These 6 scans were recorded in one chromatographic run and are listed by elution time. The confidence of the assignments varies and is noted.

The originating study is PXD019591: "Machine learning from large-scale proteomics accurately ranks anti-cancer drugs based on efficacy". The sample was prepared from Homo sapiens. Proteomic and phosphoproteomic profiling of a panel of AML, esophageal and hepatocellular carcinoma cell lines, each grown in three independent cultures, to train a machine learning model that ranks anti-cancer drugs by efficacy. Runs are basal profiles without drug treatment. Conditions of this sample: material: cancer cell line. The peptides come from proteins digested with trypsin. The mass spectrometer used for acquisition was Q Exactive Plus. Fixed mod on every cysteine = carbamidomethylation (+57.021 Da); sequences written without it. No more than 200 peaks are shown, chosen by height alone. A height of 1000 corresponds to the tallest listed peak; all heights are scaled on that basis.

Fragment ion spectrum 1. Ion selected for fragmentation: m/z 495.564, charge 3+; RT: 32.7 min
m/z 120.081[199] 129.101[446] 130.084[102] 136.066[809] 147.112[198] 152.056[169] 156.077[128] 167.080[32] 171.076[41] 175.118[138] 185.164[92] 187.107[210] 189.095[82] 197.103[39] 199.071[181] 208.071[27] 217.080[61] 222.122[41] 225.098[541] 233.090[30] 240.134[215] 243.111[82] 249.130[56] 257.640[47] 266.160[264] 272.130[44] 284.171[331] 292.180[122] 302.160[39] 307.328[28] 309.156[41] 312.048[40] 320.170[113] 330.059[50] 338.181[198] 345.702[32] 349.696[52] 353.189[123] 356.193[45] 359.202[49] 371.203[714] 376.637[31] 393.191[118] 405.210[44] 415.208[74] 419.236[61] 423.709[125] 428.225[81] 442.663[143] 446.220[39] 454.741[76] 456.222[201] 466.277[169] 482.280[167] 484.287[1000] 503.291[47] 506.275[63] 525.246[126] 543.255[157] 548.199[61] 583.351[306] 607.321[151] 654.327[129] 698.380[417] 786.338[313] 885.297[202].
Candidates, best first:
1. QKS(+79.97)FSEDVISHK | moderate, 75%
2. QKSFS(+79.97)EDVISHK | very low, 25%
The fragments leave the site open.
Protein's organism: Homo sapiens
Ion assignments under the best match: 120.08 b2-H2O++, 129.10 y1-H2O, 130.08 y1-NH3, 147.11 y1, 197.10 int(SH-CO), 199.07 int(SE-H2O), 217.08 int(SE), 225.10 int(SH), 240.13 b2-NH3, 266.16 y2-H2O, 284.17 y2, 292.18 y5++, 320.17 int(ISH-H2O), 338.18 int(ISH), 349.70 y6++, 353.19 y3-H2O, 371.20 y3, 405.21 y7-H2O++, 442.66 b7-H2O++, 466.28 y4-H2O, 484.29 y4, 583.35 y5, 698.38 y6, 885.30 b7-NH3

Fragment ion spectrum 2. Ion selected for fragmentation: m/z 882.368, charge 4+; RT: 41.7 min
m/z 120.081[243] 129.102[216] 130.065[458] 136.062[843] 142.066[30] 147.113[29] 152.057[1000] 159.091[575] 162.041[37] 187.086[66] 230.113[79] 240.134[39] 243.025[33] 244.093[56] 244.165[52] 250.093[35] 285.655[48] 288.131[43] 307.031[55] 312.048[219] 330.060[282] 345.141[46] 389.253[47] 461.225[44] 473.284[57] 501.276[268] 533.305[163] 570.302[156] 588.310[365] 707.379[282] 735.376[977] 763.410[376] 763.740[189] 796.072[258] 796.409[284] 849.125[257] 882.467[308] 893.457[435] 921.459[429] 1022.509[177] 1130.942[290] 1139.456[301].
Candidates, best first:
1. RSTGVSFWTQDSDENEQEQQS(+79.97)DTEEGSNKK | low, 40%
2. RSTGVSFWTQDS(+79.97)DENEQEQQSDTEEGSNKK | very low, 25%
3. RSTGVSFWTQDSDENEQEQQSDT(+79.97)EEGSNKK | very low, 20%
4. another sequence or form | very low, 15%
The fragments leave the site open.
Protein's organism: Homo sapiens
Ion assignments under the best match: 120.08 F immonium, 129.10 y1-H2O, 147.11 y1, 159.09 W immonium, 285.66 b6-H2O++, 345.14 int(TQD), 389.25 y3, 461.23 b8++, 473.28 a5, 501.28 b5, 533.31 y5, 570.30 b6-H2O, 588.31 b6, 707.38 a7, 735.38 b7, 893.46 a8, 921.46 b8, 1022.51 b9

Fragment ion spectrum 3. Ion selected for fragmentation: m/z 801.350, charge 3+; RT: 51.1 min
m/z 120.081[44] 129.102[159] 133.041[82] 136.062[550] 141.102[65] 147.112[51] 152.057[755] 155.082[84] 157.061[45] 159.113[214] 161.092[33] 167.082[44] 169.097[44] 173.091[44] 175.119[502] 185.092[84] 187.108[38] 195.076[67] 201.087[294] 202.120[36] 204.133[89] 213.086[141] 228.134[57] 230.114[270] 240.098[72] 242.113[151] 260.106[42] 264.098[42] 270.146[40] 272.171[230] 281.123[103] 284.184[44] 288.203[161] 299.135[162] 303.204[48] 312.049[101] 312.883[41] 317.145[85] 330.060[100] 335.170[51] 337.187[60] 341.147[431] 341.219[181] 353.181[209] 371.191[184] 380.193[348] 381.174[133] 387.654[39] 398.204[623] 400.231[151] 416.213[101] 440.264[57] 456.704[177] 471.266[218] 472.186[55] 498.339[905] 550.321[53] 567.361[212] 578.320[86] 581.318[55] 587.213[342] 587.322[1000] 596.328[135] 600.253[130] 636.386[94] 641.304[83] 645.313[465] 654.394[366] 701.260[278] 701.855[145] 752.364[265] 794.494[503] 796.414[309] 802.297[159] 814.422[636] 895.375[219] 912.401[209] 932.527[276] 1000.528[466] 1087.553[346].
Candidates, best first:
1. QTSVPDQMDNTSSVCSS(+79.97)PLIR | very high, 98%
Molecular formula: C93H157N28O40PS2; Protein's organism: Homo sapiens; Order not shown by the fragments: Q1-T2, P5-V14, S16-S17, P18-L19
Ion assignments: 133.04 C(cam) immonium, 175.12 y1, 202.12 a2, 213.09 b2-NH3, 230.11 b2, 284.18 y5-H3PO4++, 288.20 y2, 299.14 b3-H2O, 317.15 b3, 341.15 int(PDQ), 398.20 b4-H2O, 416.21 b4, 456.70 y7++, 472.19 int(PDQM), 498.34 y4, 567.36 y5-H3PO4, 587.21 int(PDQMD), 654.39 y6-H3PO4, 701.26 int(PDQMDN), 752.36 y6, 814.42 y7-H3PO4, 895.38 y7-NH3, 912.40 y7, 1000.53 y9-H3PO4, 1087.55 y10-H3PO4

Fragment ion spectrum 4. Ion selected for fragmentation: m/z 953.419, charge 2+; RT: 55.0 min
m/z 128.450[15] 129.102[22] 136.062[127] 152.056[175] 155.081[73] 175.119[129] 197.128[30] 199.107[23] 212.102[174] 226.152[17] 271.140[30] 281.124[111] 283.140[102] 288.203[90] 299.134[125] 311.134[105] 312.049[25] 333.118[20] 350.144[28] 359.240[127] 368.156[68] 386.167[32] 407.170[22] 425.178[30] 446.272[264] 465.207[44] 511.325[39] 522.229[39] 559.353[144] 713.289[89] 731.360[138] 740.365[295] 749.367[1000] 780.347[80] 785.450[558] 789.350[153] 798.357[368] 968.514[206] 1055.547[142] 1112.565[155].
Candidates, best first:
1. (-17.03)-QAGAPGGSSGSGGS(+79.97)PELSALR | very high, 98%
Molecular formula: C74H121N24O33P; Protein's organism: Homo sapiens; Order not shown by the fragments: Q1-A4, P5-G6, S8-S14, P15-E16
Ion assignments: 155.08 a2, 175.12 y1, 212.10 a3, 283.14 a4, 288.20 y2, 299.13 int(PGGS), 311.13 b4, 359.24 y3, 386.17 int(PGGSS), 446.27 y4, 465.21 b6, 522.23 b7, 559.35 y5, 749.37 y17-H3PO4++, 785.45 y7, 789.35 y17-H2O++, 798.36 y17++, 968.51 y10-H3PO4, 1055.55 y11-H3PO4, 1112.57 y12-H3PO4

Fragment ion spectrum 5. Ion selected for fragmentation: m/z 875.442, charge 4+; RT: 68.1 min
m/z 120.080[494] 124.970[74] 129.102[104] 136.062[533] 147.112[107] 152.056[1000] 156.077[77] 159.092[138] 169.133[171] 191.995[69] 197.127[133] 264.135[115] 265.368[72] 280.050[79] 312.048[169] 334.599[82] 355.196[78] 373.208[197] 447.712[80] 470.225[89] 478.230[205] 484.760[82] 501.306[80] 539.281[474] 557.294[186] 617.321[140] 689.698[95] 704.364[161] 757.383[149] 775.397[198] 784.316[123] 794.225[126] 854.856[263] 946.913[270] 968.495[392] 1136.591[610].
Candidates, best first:
1. KILDPNTGEPAPVLSSPPPADVST(+79.97)FLAFPSPEK | very low, 35%
2. KILDPNTGEPAPVLSSPPPADVSTFLAFPS(+79.97)PEK | very low, 25%
3. KILDPNTGEPAPVLSS(+79.97)PPPADVSTFLAFPSPEK | very low, 20%
4. KILDPNTGEPAPVLS(+79.97)SPPPADVSTFLAFPSPEK | very low, 5%
5. another sequence or form | very low, 15%
The fragments leave the site open.
Protein's organism: Homo sapiens
Ion assignments under the best match: 120.08 F immonium, 129.10 y1-H2O, 147.11 y1, 169.13 b3-H2O++, 197.13 int(PV), 355.20 y3-H2O, 373.21 y3, 470.23 int(PADVS), 478.23 int(PPPAD), 484.76 b9++, 539.28 y5-H2O, 557.29 y5, 617.32 b12++, 704.36 y6, 757.38 y7-H2O, 775.40 y7, 968.50 b9, 1136.59 b11

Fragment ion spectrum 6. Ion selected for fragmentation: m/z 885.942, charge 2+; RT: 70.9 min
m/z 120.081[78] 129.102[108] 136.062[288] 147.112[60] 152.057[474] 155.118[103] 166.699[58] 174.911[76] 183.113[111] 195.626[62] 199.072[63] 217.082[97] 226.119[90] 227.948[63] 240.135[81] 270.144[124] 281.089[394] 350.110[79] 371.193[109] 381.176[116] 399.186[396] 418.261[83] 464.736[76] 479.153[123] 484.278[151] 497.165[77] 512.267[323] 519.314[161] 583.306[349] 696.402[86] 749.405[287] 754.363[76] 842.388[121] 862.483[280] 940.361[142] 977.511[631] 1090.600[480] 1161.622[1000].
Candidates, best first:
1. S(+79.97)LSEIAIDLTETGTLK | high, 95%
Molecular formula: C73H128N17O31P; Protein's organism: Homo sapiens; Order not shown by the fragments: S1-L2, S3-E4, T10-E11, G13-L15
Ion assignments: 129.10 y1-H2O, 147.11 y1, 183.11 b2-H3PO4, 199.07 int(SE-H2O), 217.08 int(SE), 270.14 b3-H3PO4, 281.09 b2, 350.11 b3-H2O, 399.19 b4-H3PO4, 418.26 y4, 479.15 b4-H2O, 497.17 b4, 512.27 b5-H3PO4, 519.31 y5, 583.31 b6-H3PO4, 696.40 b7-H3PO4, 749.41 y7, 862.48 y8, 977.51 y9, 1090.60 y10, 1161.62 y11